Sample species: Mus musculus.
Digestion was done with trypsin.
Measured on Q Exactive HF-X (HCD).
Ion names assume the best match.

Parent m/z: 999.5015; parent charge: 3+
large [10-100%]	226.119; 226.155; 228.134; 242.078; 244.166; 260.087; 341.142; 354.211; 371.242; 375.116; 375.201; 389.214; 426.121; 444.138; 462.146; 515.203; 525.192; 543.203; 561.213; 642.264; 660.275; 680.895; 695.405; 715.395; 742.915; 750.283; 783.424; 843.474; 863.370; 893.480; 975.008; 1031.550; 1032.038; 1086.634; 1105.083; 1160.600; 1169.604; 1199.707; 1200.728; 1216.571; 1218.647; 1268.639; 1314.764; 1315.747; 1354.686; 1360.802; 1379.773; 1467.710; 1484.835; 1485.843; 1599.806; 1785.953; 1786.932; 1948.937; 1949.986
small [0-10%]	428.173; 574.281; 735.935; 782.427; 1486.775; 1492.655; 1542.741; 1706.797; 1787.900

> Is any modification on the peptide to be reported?
No, there is none to report.

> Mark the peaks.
{"226.119": "int(QP)", "226.155": "y2-H2O", "228.134": "int(VQ)", "242.078": "int(SDG-H2O)", "244.166": "y2", "260.087": "int(SDG)", "354.211": "y3-H2O", "375.116": "b4", "375.201": "int(VQF)", "444.138": "b5-H2O", "462.146": "b5", "543.203": "b6-H2O", "561.213": "b6", "642.264": "b7-H2O", "660.275": "b7", "742.915": "y13 2+", "843.474": "y7-H2O", "893.480": "y16 2+", "975.008": "y17 2+", "1031.550": "y18 2+", "1086.634": "y9", "1105.083": "y19 2+", "1160.600": "y20-NH3 2+", "1199.707": "y10", "1218.647": "y21 2+", "1314.764": "y11", "1484.835": "y13", "1485.843": "y13 isotope", "1785.953": "y16"}

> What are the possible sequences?
  DSDGSVVQFLYGEDGLDIPKTQFLQPK (confidence 95%)

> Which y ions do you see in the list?
y2, y9, y10, y11, y13, y16, y17, y18, y19 and y21.

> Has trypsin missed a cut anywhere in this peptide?
1, namely after K20.

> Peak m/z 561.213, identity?
The signal at m/z 561.213 is annotated b6: the first 6 residues (DSDGSV), charge 1+.

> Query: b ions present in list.
b4, b5, b6 and b7.